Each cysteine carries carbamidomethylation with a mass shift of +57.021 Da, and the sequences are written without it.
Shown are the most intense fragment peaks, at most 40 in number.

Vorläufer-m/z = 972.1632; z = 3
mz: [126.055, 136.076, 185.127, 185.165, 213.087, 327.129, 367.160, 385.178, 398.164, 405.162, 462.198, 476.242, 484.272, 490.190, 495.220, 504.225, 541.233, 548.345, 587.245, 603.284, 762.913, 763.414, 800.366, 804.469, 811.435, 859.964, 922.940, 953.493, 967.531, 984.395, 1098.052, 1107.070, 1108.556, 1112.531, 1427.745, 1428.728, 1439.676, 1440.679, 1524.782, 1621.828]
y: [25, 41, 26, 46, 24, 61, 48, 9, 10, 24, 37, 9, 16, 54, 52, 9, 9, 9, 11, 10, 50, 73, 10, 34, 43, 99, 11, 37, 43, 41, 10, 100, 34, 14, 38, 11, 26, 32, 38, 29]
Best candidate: LVPDNYPPGDQPPPPSYIYGAQHLLR(+10)
How sure: 0.90
Elemental formula: C129[13C]6H198N30[15N]4O38 | Calculated monoisotopic mass: 2913.4689 Da | Precursor error: -0.4 ppm | Bond coverage: 8 of 25 | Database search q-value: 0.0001 | Neutral mass: 2913.468 Da
Interpreted peaks: imm(Y) (136.076) | y1 (185.127) | a2 (185.165) | int(PD) (213.087) | int(PDN) (327.129) | int(PPGD) (367.160) | int(PGDQ) (398.164) | y8(2+) (484.272) | int(PDNY) (490.190) | int(PPGDQ) (495.220) | y4 (548.345) | int(PDNYP) (587.245) | y13(2+) (762.913) | y13(2+)+i (763.414) | y7 (804.469) | y14(2+) (811.435) | y15(2+) (859.964) | y8 (967.531) | y20-H2O(2+) (1098.052) | y20(2+) (1107.070)

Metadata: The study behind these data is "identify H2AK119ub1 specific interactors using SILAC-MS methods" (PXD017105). The sample derives from Homo sapiens. Recorded for this sample: strain: HEK293T; material: nuclear extract pull-down; extract: mononucleosome pull-down, in-gel digest; bait: H2AK119ub1 mononucleosome and unmodified H2A mononucleosome mixed. Digest: trypsin. MS2 spectra: HCD, acquired on Q Exactive.